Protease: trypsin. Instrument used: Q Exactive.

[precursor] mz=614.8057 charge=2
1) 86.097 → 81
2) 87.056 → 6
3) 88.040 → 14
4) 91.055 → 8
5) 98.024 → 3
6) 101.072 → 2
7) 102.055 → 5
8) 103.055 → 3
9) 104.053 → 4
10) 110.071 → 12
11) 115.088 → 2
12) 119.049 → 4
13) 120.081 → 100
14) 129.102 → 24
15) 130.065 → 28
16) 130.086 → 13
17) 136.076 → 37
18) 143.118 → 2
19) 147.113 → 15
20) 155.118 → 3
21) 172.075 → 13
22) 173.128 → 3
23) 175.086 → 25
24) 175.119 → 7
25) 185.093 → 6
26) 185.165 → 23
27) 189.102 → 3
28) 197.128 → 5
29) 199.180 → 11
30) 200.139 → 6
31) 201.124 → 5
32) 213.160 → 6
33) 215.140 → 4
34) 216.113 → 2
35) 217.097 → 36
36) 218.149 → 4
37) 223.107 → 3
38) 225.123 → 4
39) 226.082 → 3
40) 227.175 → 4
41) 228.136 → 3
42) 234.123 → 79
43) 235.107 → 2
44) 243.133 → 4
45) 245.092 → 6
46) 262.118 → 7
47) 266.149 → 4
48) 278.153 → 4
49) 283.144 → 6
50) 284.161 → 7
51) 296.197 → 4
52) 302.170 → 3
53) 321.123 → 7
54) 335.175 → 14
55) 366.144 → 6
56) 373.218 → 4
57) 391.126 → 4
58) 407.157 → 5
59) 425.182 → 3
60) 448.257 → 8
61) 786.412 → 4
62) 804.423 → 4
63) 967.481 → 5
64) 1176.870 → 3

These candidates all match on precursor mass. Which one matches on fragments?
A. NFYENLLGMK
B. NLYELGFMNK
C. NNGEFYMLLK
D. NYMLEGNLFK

A, NFYENLLGMK.

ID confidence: secure
Ions assigned:
86.10: immonium L/I
87.06: a1
102.06: immonium E
104.05: immonium M
120.08: immonium F
129.10: y1-H2O
130.09: y1-NH3
136.08: immonium Y
147.11: y1
199.18: internal-LL-CO
227.18: internal-LL
234.12: a2
245.09: b2-NH3
262.12: b2
278.15: y2
335.18: y3
407.16: internal-YEN
425.18: b3
448.26: y4
786.41: y7-H2O
804.42: y7
967.48: y8